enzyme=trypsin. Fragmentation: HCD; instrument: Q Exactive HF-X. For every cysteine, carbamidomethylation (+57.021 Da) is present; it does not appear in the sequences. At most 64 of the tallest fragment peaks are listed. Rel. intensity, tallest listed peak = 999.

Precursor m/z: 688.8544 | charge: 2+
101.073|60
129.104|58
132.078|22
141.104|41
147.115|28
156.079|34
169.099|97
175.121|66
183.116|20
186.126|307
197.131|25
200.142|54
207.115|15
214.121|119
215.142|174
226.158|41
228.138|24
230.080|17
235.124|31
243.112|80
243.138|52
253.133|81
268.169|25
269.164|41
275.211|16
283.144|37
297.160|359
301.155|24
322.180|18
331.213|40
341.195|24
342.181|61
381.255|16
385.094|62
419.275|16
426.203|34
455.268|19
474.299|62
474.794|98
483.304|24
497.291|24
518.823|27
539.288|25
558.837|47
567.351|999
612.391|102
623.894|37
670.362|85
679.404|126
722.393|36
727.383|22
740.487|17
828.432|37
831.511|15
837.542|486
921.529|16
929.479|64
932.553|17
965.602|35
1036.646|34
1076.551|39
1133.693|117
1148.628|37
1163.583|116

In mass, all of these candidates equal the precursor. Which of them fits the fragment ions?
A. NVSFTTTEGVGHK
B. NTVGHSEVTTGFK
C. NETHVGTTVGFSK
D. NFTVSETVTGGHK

Answer: A
Looking at matched b and y ions, we get 10 for A, 1 for B, 1 for C and 3 for D.

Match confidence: 0.99
Peak annotations: y1 147.115, y3 341.195, y5 497.291, y7 727.383, y8 828.432, y9 929.479, y10 1076.551, y11 1163.583, b2 214.121, b3 301.155, y1-H2O 129.104, b3-H2O 283.144, a2 186.126
Probable second peptide in the scan: EIPAQPKPVIQR (2+, m/z 688.42): y1 175.121, b2 243.138, b5 539.288, y5 612.391, y6 740.487, y7 837.542, y8 965.602, y9 1036.646, y10 1133.693